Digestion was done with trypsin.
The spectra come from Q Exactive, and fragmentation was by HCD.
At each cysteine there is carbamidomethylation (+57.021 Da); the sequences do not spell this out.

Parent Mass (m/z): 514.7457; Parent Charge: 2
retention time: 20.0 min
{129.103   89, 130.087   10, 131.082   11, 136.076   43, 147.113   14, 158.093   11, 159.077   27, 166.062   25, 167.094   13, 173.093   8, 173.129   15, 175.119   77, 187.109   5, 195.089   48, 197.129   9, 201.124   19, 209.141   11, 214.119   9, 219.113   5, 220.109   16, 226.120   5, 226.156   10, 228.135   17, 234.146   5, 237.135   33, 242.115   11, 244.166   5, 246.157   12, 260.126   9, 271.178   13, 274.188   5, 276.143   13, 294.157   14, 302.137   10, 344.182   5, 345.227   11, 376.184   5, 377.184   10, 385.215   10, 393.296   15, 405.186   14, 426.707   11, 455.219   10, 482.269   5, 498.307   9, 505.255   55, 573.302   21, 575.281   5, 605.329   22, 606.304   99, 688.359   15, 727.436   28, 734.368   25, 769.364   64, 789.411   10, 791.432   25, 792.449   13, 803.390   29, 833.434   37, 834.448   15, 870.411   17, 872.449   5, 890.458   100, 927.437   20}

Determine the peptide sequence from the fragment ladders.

Since the precursor at m/z 514.7457 has charge 2+, its neutral mass is 1027.477 Da.

Reading the y ions from the C-terminus, with water plus a proton (19.018) as the start:
y1 175.119: +156.101 = R
y2 246.157: +71.038 = A
y3 345.227: +99.070 = V
y4 505.255: +160.028 = C(+57.02)
y5 606.304: +101.049 = T
y6 769.364: +163.060 = Y
y7 870.411: +101.047 = T
y8 927.437: +57.026 = G
Delta mass, final y ion to intact peptide (MH+): 101.05 = T

b series, read from the N-terminus, beginning at a proton (1.007):
b2 159.077: +158.070 = possibly A + S, or G + T (order not shown)
b3 260.126: +101.049 = T

matched_peptide = TGTYTCVAR; calculated_mass = 1027.476 Da.

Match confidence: near certain
Peak assignments:
| m/z | ion |
|---|---|
| 175.12 | y1 |
| 246.16 | y2 |
| 345.23 | y3 |
| 505.26 | y4 |
| 606.30 | y5 |
| 769.36 | y6 |
| 870.41 | y7 |
| 927.44 | y8 |
| 159.08 | b2 |
| 260.13 | b3 |
| 158.09 | y1-NH3 |
| 376.18 | y6-H2O^2 |
| 426.71 | y7-H2O^2 |
| 455.22 | y8-H2O^2 |
| 242.12 | b3-H2O |
| 131.08 | a2 |
| 136.08 | imm. Y |